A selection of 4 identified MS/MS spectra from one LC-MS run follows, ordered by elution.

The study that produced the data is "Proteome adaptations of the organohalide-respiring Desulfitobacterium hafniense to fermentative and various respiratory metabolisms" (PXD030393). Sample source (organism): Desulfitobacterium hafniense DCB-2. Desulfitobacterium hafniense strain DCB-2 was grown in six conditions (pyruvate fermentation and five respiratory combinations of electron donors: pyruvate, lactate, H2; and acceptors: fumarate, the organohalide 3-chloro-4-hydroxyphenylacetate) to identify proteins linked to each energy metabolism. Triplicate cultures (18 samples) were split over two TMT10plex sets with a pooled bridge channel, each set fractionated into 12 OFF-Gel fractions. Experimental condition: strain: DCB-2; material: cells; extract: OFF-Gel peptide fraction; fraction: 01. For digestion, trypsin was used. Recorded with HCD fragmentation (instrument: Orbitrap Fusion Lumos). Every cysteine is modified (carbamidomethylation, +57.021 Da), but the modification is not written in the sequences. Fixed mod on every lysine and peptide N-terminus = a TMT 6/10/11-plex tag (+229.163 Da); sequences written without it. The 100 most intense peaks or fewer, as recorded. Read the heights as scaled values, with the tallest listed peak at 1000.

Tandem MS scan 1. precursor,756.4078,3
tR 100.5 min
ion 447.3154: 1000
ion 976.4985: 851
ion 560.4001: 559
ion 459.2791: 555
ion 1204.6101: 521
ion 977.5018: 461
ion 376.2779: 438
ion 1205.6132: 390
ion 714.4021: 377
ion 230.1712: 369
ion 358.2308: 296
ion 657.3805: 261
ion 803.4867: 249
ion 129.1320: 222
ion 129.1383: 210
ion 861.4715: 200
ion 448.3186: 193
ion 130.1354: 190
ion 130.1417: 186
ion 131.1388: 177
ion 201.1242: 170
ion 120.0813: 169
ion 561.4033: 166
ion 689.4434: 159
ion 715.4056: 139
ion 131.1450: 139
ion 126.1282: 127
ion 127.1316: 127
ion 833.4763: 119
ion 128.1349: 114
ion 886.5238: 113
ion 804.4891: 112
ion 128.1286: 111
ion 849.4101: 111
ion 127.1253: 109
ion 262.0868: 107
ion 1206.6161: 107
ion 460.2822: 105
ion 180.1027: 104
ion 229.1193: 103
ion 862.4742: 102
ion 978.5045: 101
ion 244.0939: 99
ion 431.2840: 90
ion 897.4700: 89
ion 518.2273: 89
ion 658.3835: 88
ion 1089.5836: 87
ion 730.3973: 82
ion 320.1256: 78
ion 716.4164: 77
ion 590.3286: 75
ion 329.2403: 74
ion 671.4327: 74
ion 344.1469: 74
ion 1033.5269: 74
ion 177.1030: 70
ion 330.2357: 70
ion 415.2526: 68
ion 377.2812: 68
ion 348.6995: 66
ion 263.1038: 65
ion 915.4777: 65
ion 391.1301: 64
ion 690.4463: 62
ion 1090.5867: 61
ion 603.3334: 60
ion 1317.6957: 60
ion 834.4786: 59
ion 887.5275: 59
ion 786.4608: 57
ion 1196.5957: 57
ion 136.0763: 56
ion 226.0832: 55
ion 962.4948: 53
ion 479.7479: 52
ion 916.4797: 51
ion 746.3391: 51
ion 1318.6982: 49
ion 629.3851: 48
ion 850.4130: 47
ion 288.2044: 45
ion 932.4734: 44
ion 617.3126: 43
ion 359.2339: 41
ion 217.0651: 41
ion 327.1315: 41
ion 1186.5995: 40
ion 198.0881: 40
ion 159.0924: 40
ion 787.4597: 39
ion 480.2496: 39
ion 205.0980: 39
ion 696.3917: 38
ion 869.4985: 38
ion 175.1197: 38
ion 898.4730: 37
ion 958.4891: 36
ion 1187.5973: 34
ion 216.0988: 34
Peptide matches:
1. QTPTGFDIDLM(ox)NEIAK	confident
Mods: oxidation on M11 | Calculated mass: 2266.1921 Da | Backbone bonds with an ion: 14 of 15
Matched peaks: {"120.0813": "imm. F", "126.1282": "reporter", "127.1253": "reporter", "127.1316": "reporter", "128.1286": "reporter", "128.1349": "reporter", "129.1320": "reporter", "129.1383": "reporter", "130.1354": "reporter", "130.1417": "reporter", "131.1388": "reporter", "131.1450": "reporter", "177.1030": "internal GF-CO", "201.1242": "internal DI-CO", "205.0980": "internal GF", "216.0988": "internal NE-CO", "226.0832": "internal NE-H2O", "229.1193": "internal DI", "230.1712": "tag ion", "244.0939": "internal NE", "262.0868": "internal M(ox)N", "263.1038": "internal FD", "320.1256": "internal GFD", "330.2357": "a1+", "344.1469": "internal DID", "358.2308": "b1+", "359.2339": "b1+ isotope", "376.2779": "y1+", "377.2812": "y1+ isotope", "391.1301": "internal M(ox)NE", "431.2840": "a2+", "447.3154": "y2+", "448.3186": "y2+ isotope", "459.2791": "b2+", "460.2822": "b2+ isotope", "518.2273": "internal PTGFD", "560.4001": "y3+", "561.4033": "y3+ isotope", "629.3851": "a4+", "657.3805": "b4+", "658.3835": "b4+ isotope", "671.4327": "y4-H2O+", "689.4434": "y4+", "690.4463": "y4+ isotope", "696.3917": "b5-H2O+", "714.4021": "b5+", "715.4056": "b5+ isotope", "786.4608": "y5-NH3+", "787.4597": "y5-NH3+ isotope", "803.4867": "y5+", "804.4891": "y5+ isotope", "833.4763": "a6+", "834.4786": "a6+ isotope", "861.4715": "b6+", "862.4742": "b6+ isotope", "886.5238": "y6-CH4SO+", "887.5275": "y6-CH4SO+ isotope", "958.4891": "b7-H2O+", "976.4985": "b7+", "977.5018": "b7+ isotope", "978.5045": "b7+ 2nd isotope", "1089.5836": "b8+", "1090.5867": "b8+ isotope", "1186.5995": "b9-H2O+", "1187.5973": "b9-H2O+ isotope", "1204.6101": "b9+", "1205.6132": "b9+ isotope", "1206.6161": "b9+ 2nd isotope", "1317.6957": "b10+", "1318.6982": "b10+ isotope"}

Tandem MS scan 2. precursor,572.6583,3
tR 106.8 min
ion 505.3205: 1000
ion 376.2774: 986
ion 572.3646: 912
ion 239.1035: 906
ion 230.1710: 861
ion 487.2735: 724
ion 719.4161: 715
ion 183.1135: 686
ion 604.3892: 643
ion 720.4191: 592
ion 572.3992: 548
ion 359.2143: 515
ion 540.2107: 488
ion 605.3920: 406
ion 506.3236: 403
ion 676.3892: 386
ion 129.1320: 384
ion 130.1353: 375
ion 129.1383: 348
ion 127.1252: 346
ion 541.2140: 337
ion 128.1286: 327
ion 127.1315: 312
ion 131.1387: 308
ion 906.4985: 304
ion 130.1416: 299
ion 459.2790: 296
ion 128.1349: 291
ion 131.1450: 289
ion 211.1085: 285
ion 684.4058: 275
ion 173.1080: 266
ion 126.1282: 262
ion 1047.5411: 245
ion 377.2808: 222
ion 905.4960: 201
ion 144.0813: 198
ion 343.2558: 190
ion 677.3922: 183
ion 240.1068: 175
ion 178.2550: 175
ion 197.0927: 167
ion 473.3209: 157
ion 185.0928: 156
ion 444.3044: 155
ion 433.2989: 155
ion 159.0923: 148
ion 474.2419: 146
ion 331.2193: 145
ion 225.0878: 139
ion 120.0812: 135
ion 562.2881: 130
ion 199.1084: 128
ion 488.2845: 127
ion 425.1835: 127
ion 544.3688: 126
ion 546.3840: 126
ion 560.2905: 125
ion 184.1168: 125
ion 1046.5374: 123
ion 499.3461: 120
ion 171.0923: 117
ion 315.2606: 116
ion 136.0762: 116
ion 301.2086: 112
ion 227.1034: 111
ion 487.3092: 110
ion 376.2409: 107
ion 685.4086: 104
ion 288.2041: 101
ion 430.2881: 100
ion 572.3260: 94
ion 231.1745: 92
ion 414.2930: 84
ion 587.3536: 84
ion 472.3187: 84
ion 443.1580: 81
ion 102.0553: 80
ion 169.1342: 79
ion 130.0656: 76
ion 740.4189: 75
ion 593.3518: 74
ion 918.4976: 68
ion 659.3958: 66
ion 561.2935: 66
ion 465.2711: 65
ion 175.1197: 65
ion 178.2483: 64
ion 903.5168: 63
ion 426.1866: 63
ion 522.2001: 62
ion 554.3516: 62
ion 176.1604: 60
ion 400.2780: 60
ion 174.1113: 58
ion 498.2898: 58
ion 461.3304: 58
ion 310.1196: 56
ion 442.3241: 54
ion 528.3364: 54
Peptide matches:
1. ALFDLGGEPVAEIR	fairly confident
Mods: only the fixed ones | Calculated mass: 1714.9457 Da | Backbone bonds with an ion: 9 of 13
Matched peaks: {"102.0553": "imm. E", "120.0812": "imm. F", "126.1282": "reporter", "127.1252": "reporter", "127.1315": "reporter", "128.1286": "reporter", "128.1349": "reporter", "129.1320": "reporter", "129.1383": "reporter", "130.1353": "reporter", "130.1416": "reporter", "131.1387": "reporter", "131.1450": "reporter", "175.1197": "y1+", "230.1710": "tag ion", "231.1745": "tag ion isotope", "288.2041": "y2+", "301.2086": "b1+", "414.2930": "b2+", "488.2845": "y4+", "587.3536": "y5+", "676.3892": "b4+", "677.3922": "b4+ isotope", "684.4058": "y6+", "685.4086": "y6+ isotope", "903.5168": "b7+"}

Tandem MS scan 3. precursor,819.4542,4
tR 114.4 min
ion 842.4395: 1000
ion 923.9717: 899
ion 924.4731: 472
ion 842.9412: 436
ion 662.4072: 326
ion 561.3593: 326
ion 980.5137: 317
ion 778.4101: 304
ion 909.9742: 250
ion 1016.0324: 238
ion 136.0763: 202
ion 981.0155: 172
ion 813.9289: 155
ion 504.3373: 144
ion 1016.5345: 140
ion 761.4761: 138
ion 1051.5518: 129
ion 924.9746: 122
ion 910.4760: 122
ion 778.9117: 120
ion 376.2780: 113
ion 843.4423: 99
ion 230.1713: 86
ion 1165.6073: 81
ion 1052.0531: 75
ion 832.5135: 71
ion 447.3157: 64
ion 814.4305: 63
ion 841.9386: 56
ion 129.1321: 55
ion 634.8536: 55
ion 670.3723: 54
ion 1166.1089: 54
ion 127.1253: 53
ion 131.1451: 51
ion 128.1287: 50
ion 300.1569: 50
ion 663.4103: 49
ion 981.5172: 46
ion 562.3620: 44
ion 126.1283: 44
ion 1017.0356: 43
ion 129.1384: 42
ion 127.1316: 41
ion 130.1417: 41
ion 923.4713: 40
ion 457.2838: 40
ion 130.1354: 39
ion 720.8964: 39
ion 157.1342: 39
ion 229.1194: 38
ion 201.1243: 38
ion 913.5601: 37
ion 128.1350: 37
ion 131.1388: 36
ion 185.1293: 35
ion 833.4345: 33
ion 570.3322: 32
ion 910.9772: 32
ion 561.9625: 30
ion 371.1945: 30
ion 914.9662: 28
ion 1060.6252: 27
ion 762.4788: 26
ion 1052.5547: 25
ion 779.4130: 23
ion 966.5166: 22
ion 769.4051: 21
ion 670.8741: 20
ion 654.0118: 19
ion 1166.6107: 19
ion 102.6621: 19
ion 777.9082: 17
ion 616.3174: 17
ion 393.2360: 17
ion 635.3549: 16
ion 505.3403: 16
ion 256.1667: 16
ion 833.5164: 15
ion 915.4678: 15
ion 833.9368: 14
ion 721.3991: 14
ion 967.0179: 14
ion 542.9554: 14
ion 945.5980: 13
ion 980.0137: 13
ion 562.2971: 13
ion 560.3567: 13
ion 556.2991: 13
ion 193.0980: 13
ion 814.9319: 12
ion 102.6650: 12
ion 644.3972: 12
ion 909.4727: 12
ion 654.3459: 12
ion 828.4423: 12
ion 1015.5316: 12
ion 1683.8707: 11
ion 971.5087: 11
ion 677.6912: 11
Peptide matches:
1. YYKPEEATDAGYLAAIDLAVTGGAK	confident
Mods: only the fixed ones | Calculated mass: 3273.7741 Da | Backbone bonds with an ion: 23 of 24
Matched peaks: {"126.1283": "reporter", "127.1253": "reporter", "127.1316": "reporter", "128.1287": "reporter", "128.1350": "reporter", "129.1321": "reporter", "129.1384": "reporter", "130.1354": "reporter", "130.1417": "reporter", "131.1388": "reporter", "131.1451": "reporter", "136.0763": "imm. Y", "157.1342": "internal LA-CO", "185.1293": "internal LA", "201.1243": "internal VT", "229.1194": "internal ID", "230.1713": "tag ion", "256.1667": "internal LAA", "300.1569": "internal AID", "371.1945": "internal AAID", "376.2780": "y1+", "393.2360": "b1+", "447.3157": "y2+", "457.2838": "b3++", "504.3373": "y3+", "505.3403": "y3+ isotope", "556.2991": "b2+", "561.3593": "y4+", "562.3620": "y4+ isotope", "570.3322": "b5++", "634.8536": "b6++", "635.3549": "b6++ isotope", "644.3972": "y5-H2O+", "662.4072": "y5+", "663.4103": "y5+ isotope", "670.3723": "b7++", "670.8741": "b7++ isotope", "720.8964": "b8++", "721.3991": "y24++++", "761.4761": "y6+", "762.4788": "y6+ isotope", "769.4051": "b9-H2O++", "778.4101": "b9++", "778.9117": "b9++ isotope", "779.4130": "b9++ 2nd isotope", "813.9289": "b10++", "814.4305": "b10++ isotope", "814.9319": "b10++ 2nd isotope", "832.5135": "y7+", "833.4345": "b11-H2O++", "833.5164": "y7+ isotope", "833.9368": "b11-H2O++ isotope", "842.4395": "b11++", "842.9412": "b11++ isotope", "843.4423": "b11++ 2nd isotope", "913.5601": "b3+", "914.9662": "b12-H2O++", "915.4678": "b12-H2O++ isotope", "923.9717": "b12++", "924.4731": "b12++ isotope", "924.9746": "b12++ 2nd isotope", "945.5980": "y8+", "971.5087": "b13-H2O++", "980.5137": "b13++", "981.0155": "b13++ isotope", "981.5172": "b13++ 2nd isotope", "1016.0324": "b14++", "1016.5345": "b14++ isotope", "1017.0356": "b14++ 2nd isotope", "1051.5518": "b15++", "1052.0531": "b15++ isotope", "1052.5547": "b15++ 2nd isotope", "1060.6252": "y9+", "1165.6073": "b17++", "1166.1089": "b17++ isotope", "1166.6107": "b17++ 2nd isotope", "1683.8707": "b11+"}

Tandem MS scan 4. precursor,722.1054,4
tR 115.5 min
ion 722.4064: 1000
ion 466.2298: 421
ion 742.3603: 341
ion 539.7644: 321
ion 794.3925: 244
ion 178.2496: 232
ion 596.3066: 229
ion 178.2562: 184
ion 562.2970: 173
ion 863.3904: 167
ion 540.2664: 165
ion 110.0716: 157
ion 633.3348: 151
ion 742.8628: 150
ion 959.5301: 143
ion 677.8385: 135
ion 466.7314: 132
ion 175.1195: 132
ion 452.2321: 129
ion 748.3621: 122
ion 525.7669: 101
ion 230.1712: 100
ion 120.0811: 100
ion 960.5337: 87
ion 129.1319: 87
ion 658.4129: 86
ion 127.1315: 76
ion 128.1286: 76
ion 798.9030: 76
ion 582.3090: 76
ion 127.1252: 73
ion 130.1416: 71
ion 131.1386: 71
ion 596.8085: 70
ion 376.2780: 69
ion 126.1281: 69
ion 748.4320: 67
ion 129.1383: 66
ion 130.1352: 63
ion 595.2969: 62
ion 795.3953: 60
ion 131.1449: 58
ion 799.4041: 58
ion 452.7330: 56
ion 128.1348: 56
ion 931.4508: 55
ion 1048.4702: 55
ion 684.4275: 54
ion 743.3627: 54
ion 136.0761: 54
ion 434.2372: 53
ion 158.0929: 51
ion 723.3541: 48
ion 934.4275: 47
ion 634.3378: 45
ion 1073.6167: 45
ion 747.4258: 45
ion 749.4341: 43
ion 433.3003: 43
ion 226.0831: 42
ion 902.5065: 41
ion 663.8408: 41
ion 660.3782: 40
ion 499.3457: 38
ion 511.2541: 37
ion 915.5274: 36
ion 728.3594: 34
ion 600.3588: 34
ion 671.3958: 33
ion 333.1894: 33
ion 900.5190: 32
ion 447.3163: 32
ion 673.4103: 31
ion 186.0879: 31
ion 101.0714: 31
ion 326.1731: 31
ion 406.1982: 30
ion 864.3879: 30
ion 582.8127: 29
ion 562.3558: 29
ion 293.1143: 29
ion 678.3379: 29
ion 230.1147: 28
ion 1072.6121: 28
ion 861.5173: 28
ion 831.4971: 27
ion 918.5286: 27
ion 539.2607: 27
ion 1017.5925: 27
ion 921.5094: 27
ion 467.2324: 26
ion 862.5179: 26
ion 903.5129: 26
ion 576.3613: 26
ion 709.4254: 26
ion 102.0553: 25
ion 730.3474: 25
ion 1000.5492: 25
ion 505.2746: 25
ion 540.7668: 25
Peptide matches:
1. YSDQAHFIYELLQNADDAGATSAR	confident
Mods: only the fixed ones | Calculated mass: 2884.3831 Da | Backbone bonds with an ion: 18 of 23
Matched peaks: {"101.0714": "imm. Q", "102.0553": "imm. E", "110.0716": "imm. H", "120.0811": "imm. F", "126.1281": "reporter", "127.1252": "reporter", "127.1315": "reporter", "128.1286": "reporter", "128.1348": "reporter", "129.1319": "reporter", "129.1383": "reporter", "130.1352": "reporter", "130.1416": "reporter", "131.1386": "reporter", "131.1449": "reporter", "136.0761": "imm. Y", "158.0929": "y1-NH3+", "175.1195": "y1+", "186.0879": "internal NA", "230.1147": "internal GAT", "230.1712": "tag ion", "293.1143": "internal YE", "333.1894": "y3+", "406.1982": "internal IYE", "434.2372": "y4+", "466.2298": "b6++", "466.7314": "b6++ isotope", "467.2324": "b6++ 2nd isotope", "505.2746": "y5+", "539.7644": "b7++", "540.2664": "b7++ isotope", "540.7668": "b7++ 2nd isotope", "562.2970": "y6+", "595.2969": "b3+", "596.3066": "b8++", "596.8085": "b8++ isotope", "633.3348": "y7+", "634.3378": "y7+ isotope", "677.8385": "b9++", "678.3379": "b9++ isotope", "730.3474": "y8-H2O+", "742.3603": "b10++", "742.8628": "b10++ isotope", "743.3627": "b10++ 2nd isotope", "748.3621": "y8+", "794.3925": "b5+", "795.3953": "b5+ isotope", "798.9030": "b11++", "799.4041": "b11++ isotope", "863.3904": "y9+", "864.3879": "y9+ isotope", "931.4508": "b6+", "934.4275": "y10+", "1048.4702": "y11+"}